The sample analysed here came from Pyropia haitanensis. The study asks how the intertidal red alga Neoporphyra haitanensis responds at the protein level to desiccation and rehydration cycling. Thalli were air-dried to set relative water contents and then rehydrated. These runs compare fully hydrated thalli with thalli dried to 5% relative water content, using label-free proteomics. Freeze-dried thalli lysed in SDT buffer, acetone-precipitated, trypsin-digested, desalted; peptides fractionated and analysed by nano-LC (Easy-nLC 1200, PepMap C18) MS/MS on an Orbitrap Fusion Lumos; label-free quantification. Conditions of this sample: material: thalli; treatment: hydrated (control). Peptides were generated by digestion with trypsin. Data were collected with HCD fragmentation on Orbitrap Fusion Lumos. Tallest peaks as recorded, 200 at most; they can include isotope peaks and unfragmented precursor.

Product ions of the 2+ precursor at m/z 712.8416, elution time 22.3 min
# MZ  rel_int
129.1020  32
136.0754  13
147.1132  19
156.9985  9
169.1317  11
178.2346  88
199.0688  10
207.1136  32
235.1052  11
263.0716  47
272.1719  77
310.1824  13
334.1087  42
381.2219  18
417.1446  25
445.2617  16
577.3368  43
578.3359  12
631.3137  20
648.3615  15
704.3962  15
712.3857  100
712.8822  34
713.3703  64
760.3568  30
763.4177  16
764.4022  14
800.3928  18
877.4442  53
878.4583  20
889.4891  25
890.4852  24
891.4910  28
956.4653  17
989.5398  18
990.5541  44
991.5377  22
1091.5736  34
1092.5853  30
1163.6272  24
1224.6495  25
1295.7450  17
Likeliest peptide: M[Oxidation]DATLNDAPVAYK, probability 0.99
Modified residues: oxidation on M1
Molecular formula: C61H97N15O22S
Monoisotopic mass: 1423.6653 Da
Precursor mass error: +2.3 ppm
Explained intensity: 31%
Cleavages seen: 7 of 12
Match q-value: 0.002
Stretches of unproven order: M1-D2, T4-L5, N6-A8, P9-V10
Fragment annotation: y_8 = 877.44; b_2 = 263.07; y_5 = 577.34; b_3 = 334.11; y_10 = 1091.57; y_1-H2O = 129.10; y_10 13C = 1092.59; b_4-H2O = 417.14; y_1 = 147.11; y_3 = 381.22; y_2 = 310.18; immonium Y = 136.08; y_5 13C = 578.34